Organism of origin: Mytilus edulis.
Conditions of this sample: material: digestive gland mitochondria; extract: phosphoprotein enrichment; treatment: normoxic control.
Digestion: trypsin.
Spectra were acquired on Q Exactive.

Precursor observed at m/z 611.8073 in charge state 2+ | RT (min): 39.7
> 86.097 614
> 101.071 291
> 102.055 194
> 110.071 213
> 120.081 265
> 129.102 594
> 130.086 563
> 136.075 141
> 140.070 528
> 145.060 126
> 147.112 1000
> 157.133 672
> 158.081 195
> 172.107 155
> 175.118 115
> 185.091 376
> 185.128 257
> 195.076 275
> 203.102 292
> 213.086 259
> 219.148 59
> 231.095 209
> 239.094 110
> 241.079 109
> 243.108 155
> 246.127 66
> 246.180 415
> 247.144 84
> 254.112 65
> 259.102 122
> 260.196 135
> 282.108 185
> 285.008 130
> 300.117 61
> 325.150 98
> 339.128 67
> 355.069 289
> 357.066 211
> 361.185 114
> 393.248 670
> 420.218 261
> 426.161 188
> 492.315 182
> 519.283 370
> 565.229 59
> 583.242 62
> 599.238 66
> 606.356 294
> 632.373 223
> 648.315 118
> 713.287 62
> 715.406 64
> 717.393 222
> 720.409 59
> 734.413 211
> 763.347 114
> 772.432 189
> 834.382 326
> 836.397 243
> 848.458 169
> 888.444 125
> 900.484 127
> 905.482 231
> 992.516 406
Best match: ETSGNQNVFVK
ID confidence: confident, 99%
Other possibilities: none close
Mods: none | Elemental formula: C52H83N15O19 | Theoretical neutral mass: 1221.5990 Da | Mass error: +0.9 ppm | Matched intensity: 47% | Bonds covered: 9 of 10 | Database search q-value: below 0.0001 | Observed mass: 1221.600 Da
Annotation: y1 at 147.112; y2 at 246.180; y3 at 393.248; y4 at 492.315; y5 at 606.356; y6 at 734.413; y7 at 848.458; y8 at 905.482; y9 at 992.516; b2 at 231.095; y1-H2O at 129.102; y1-NH3 at 130.086; y6-NH3 at 717.393; y8-NH3 at 888.444; b2-H2O at 213.086; b3-H2O at 300.117; b6-H2O at 599.238; b7-H2O at 713.287; a1 at 102.055; a2 at 203.102; internal SGN at 259.102; internal NVF at 361.185; Imm-Q at 101.071; Imm-F at 120.081